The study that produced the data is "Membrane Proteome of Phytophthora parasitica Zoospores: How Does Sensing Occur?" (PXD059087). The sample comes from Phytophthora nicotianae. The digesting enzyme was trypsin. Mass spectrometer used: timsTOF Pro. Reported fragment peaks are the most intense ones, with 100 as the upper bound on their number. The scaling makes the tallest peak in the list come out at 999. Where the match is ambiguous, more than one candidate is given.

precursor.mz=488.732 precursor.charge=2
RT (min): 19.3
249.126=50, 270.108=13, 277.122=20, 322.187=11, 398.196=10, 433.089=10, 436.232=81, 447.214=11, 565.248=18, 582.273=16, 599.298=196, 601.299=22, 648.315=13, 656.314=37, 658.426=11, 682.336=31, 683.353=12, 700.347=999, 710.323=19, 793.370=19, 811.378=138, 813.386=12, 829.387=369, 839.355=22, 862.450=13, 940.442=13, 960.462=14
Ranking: {"FETYNFR": 0.99}
Modified residues: none
Molecular formula: C46H61N11O13
Monoisotopic mass: 975.4450 Da
Explained intensity: 88%
Bonds covered: 5 of 6
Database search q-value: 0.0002
Neutral mass: 975.449 Da
Fragment assignments:
249.13: a2
277.12: b2
322.19: y2
436.23: y3
582.27: y4-17
599.30: y4
682.34: y5-18
700.35: y5
811.38: y6-18
829.39: y6